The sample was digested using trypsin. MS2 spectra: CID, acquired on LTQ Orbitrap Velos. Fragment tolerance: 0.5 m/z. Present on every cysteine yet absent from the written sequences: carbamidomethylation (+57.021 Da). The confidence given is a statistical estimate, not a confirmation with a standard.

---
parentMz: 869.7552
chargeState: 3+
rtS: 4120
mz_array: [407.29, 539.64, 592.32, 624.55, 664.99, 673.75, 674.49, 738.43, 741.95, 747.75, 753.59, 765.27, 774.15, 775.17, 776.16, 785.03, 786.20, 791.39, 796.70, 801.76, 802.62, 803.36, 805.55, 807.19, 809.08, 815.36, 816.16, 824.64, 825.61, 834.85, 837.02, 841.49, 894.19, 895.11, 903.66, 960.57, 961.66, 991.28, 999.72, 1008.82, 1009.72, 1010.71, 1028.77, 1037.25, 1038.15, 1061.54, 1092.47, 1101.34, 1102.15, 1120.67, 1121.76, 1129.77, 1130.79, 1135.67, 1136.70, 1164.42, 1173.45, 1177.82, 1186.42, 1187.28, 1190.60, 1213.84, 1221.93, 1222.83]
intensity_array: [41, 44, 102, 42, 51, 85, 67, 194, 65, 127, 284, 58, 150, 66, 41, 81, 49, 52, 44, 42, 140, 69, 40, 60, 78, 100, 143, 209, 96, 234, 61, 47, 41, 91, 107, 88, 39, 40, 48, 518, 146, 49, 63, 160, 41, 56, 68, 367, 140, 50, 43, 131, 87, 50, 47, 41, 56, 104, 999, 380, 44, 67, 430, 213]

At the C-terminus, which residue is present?
Methionine, M.

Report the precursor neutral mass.
A neutral mass of 2606.244 Da follows from (m/z − 1.00728) × 3.

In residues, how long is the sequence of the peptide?
26 residues in total.

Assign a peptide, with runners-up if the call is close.
1) TPGHPEYGHTLGVEATTGPLGQGIAM[Oxidation] (99%)

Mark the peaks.
ion	m/z
b24^2	1186.42
b20^2	1008.82
b25^2	1221.93
b22^2	1101.34
b23^3	753.59
b16^2	824.64
b14^2	738.43
b21^2	1037.25
b15^2	774.15
y8	802.62
b23^2	1129.77
b18^2	903.66
y6	592.32
y10	960.57
b13^2	673.75
y23^3	785.03
y11	1061.54
y9-18	841.49
b11	1190.60
y4	407.29
y10+i	961.66

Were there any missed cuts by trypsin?
No missed cleavages.

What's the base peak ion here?
The peak at m/z 1186.42 is assigned to b24^2, which represents the first 24 residues (TPGHPEYGHTLGVEATTGPLGQGI), charge 2+.

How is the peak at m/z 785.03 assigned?
Assignment for m/z 785.03: y23^3, i.e. the last 23 residues (HPEYGHTLGVEATTGPLGQGIAM), charge 3+.

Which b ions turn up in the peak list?
b11, b13, b14, b15, b16, b18, b20, b21, b22, b23, b24 and b25.